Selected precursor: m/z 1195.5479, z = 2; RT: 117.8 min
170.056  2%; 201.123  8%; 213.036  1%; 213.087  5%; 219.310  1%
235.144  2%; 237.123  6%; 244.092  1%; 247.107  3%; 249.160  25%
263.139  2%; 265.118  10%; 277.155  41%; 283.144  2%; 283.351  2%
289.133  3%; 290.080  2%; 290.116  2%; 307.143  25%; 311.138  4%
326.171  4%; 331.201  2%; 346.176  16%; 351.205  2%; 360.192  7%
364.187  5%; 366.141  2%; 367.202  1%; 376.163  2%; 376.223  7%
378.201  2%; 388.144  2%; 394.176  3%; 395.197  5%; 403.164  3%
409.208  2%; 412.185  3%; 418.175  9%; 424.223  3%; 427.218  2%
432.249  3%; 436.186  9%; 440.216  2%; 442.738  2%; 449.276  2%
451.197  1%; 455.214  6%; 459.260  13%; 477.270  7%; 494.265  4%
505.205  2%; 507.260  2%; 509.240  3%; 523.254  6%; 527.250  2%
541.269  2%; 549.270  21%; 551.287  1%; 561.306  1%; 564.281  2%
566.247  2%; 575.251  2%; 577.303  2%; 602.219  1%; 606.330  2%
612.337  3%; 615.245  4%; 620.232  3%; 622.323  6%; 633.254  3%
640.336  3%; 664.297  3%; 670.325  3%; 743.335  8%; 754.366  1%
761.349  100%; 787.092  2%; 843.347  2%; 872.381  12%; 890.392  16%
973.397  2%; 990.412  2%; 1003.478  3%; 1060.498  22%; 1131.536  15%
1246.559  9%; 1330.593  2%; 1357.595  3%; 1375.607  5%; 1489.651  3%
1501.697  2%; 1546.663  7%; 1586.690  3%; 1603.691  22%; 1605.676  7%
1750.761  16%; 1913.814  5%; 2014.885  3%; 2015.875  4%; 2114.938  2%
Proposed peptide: LYVTYFGGNEDAGLEPDLEC(cam)K
Confidence in the match: very high
Alternative assignments: none
Calculated mass: 2389.0784 Da
Precursor error: +1.2 ppm
Backbone bonds with an ion: 18 of 20
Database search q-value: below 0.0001
Source protein: Alanine--tRNA ligase (AARS, A0A8C4ETP0)
Taxon: Dicentrarchus labrax
Peak labels: {"int(VT)": 201.123, "int(PD)": 213.087, "int(YV-CO)": 235.144, "int(TY-CO)": 237.123, "int(NE)": 244.092, "int(TY-H2O)": 247.107, "a2+": 249.160, "int(YV)": 263.139, "int(TY)": 265.118, "b2+": 277.155, "int(YF-CO)": 283.144, "y2-H2O+": 289.133, "int(EC(cam))": 290.080, "y2-NH3+": 290.116, "y2+": 307.143, "int(YF)": 311.138, "int(PDL)": 326.171, "int(YVT-H2O)": 346.176, "int(YVT)": 364.187, "int(FGGN)": 376.163, "b3+": 376.223, "int(TYF-H2O)": 394.176, "int(LEC(cam))": 403.164, "int(TYF)": 412.185, "y3-H2O+": 418.175, "y3+": 436.186, "a4+": 449.276, "int(LEPD)": 455.214, "b4-H2O+": 459.260, "b4+": 477.270, "int(YVTY)": 527.250, "y4+": 549.270, "a5+": 612.337, "int(PDLEC(cam))": 615.245, "b5-H2O+": 622.323, "b5+": 640.336, "y5+": 664.297, "y6-H2O+": 743.335, "y6+": 761.349, "y7-H2O+": 872.381, "y7+": 890.392, "y8+": 1003.478, "y9+": 1060.498, "y10+": 1131.536, "y11+": 1246.559, "b12+": 1330.593, "y12-H2O+": 1357.595, "y12+": 1375.607, "y13+": 1489.651, "y14+": 1546.663, "y15+": 1603.691, "y16+": 1750.761, "y17+": 1913.814, "y18+": 2014.885, "y18+ isotope": 2015.875}

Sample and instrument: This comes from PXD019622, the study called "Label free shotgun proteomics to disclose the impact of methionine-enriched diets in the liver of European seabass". Species of origin: Dicentrarchus labrax. Experimental condition: material: liver; time: 85 days of feeding. The digestion used trypsin. Note that the instrument was Q Exactive.